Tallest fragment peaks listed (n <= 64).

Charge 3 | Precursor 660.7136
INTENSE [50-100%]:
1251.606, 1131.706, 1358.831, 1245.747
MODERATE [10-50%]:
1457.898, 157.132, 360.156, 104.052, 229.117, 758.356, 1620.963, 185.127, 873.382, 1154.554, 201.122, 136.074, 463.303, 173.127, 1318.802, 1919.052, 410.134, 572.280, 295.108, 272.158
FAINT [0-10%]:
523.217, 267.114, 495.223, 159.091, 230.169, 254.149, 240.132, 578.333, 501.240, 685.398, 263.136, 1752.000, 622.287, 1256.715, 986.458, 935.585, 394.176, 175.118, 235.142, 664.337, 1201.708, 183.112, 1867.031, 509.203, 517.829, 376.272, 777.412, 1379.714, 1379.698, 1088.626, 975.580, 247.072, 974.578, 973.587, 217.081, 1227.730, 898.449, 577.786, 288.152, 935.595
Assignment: LDMYVLNPVK[TMT6plex]DSK[TMT6plex]
ID confidence: very strong, 99%
Molecular formula: C84[13C]8H152N18[15N]2O25S
Monoisotopic mass: 1979.1167 Da
Precursor mass error: +1.1 ppm
Explained intensity: 58%
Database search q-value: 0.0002
Observed mass: 1979.119 Da
Peak labels:
imm(M): 104.05
imm(Y): 136.07
a2: 201.12
b2: 229.12
cleaved tag: 230.17
int. YV-CO: 235.14
int. DM: 247.07
int. YV: 263.14
int. MY-CO: 267.11
int. MY: 295.11
b3: 360.16
y1: 376.27
int. MYV: 394.18
int. DMY: 410.13
y2: 463.30
a4: 495.22
int. DMYV: 509.20
y5++: 517.83
b4: 523.22
y3: 578.33
b5: 622.29
y4: 935.60
y6: 1131.71
y7-H2O: 1227.73
y7: 1245.75
y8: 1358.83
y9: 1457.90
y10: 1620.96
y11: 1752.00
y12: 1867.03

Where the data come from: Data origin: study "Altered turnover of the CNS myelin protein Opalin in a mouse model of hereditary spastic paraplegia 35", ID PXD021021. The material is from Mus musculus. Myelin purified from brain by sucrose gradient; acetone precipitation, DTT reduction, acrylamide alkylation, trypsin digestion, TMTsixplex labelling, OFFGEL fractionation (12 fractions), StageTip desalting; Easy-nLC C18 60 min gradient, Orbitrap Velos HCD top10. The sample: material: brain myelin; mixed conditions: wild type and FA2H knockout at 6, 13 and 17 months. Protein cleavage by trypsin. Mass spectrometer: LTQ Orbitrap Velos. Fragments with a clear isotope pattern were recalculated as singly charged ions.